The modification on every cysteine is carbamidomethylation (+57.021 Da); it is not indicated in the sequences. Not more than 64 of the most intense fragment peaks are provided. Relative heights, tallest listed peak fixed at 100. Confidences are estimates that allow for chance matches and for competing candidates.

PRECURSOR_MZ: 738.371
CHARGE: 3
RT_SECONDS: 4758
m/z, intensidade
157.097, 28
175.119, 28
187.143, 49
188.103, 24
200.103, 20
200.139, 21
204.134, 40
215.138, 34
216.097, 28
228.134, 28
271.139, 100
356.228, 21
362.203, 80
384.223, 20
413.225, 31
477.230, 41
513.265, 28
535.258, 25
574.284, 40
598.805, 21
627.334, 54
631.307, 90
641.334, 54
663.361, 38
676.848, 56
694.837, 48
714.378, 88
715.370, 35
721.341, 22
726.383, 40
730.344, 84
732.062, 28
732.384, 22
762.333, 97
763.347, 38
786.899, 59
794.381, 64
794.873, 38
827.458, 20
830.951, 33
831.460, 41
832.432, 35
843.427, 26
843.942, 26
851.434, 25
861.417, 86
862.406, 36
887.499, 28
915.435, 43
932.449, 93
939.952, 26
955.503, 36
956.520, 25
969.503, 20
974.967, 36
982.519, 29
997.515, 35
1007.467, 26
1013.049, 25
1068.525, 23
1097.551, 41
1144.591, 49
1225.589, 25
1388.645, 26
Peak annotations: 204.134 is y2 +GK; 362.203 is y4 +GT; 477.230 is y5 +N(deam); 574.284 is y6 +P; 631.307 is y7 +G; 762.333 is y8 +M; 861.417 is y9 +V; 932.449 is y10 +A; 535.258 is y11++ +H; 730.344 is y15++; 794.381 is y16++ +K; 915.435 is y18++ +EI; 157.097 is b2 +GV; 271.139 is b3 +N; 384.223 is b4 +L; 513.265 is b5 +E; 1144.591 is b11; 641.334 is b12++ +H; 676.848 is b13++ +A; 726.383 is b14++ +V; 356.228 is a4; 200.139 is int NL-CO; 216.097 is int GTG; 228.134 is int NL
Top candidate: GVNLEIKGGEFHAVMGPN(deam)GTGK
P(correct): 98%
Lower-ranked matches: -
Mods: deamidation on N18; Monoisotopic mass: 2212.0947 Da; Explained intensity: 49%; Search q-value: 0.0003; Source protein: YurY (BATR1942_14270, A0ABN3ZCF9); Protein positions: 23-44; Residues the ladder does not order: G1-V2, G8-F11, G19-T20, G21-K22

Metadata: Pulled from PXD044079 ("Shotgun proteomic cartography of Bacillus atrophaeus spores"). The sample was sourced from Bacillus atrophaeus ATCC 9372. The sample: strain: ATCC 9372; material: spores; extract: SDS-PAGE single band, trypsin digest. Peptides were generated by digestion with trypsin. Which instrument? Q Exactive HF.